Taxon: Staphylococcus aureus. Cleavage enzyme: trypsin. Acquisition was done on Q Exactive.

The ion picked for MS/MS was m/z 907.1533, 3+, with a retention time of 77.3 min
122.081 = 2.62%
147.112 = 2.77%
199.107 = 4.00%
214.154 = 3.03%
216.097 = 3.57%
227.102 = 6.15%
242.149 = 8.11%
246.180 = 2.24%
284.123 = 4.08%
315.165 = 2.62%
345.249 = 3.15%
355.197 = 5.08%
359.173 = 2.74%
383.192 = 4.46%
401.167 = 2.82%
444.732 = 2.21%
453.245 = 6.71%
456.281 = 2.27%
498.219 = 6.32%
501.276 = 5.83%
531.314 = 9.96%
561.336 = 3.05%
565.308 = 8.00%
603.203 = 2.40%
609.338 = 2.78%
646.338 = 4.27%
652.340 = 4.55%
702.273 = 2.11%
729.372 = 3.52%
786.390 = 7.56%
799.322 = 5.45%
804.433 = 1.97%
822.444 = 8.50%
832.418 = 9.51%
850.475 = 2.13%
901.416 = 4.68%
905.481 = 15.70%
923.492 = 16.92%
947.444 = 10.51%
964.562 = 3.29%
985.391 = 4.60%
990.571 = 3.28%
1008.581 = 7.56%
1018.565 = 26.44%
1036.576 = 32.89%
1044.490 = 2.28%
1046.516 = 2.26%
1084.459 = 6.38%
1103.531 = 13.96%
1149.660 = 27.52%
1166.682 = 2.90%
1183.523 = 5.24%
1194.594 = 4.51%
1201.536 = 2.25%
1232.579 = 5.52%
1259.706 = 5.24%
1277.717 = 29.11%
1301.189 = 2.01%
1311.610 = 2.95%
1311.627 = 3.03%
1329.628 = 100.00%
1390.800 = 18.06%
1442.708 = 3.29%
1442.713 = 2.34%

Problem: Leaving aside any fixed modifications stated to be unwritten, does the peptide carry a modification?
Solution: Modifications to report: none.

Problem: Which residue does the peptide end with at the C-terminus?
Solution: K (lysine).

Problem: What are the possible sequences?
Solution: TNVIHSGLTLLQIPEGVDWDGEVVK [0.90]

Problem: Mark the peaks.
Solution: y1 (147.112); internal PE-CO (199.107); internal LQ-CO (214.154); b2 (216.097); internal PE (227.102); internal LQ (242.149); y2 (246.180); internal PEG (284.123); b3 (315.165); y3 (345.249); internal PEGV (383.192); internal EGVD (401.167); b9-H2O 2+ (453.245); y4-H2O (456.281); internal PEGVD (498.219); y5 (531.314); b5 (565.308); y6 (646.338); b6 (652.340); b8-H2O (804.433); b8 (822.444); y7 (832.418); b9-H2O (905.481); b9 (923.492); y8 (947.444); a10 (1008.581); b10-H2O (1018.565); b10 (1036.576); y9 (1046.516); y10 (1103.531); b11 (1149.660); y11 (1232.579); b12-H2O (1259.706); b12 (1277.717); y24-NH3 2+ (1301.189); y12-H2O (1311.627); y12 (1329.628); b13 (1390.800); y13 (1442.713)

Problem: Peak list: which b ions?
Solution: b2, b3, b5, b6, b8, b9, b10, b11, b12 and b13.

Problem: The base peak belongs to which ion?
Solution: m/z 1329.628 is assigned as y12, that is, the last 12 residues (PEGVDWDGEVVK), charge 1+.

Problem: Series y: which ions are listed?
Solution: y1, y2, y3, y5, y6, y7, y8, y9, y10, y11, y12 and y13.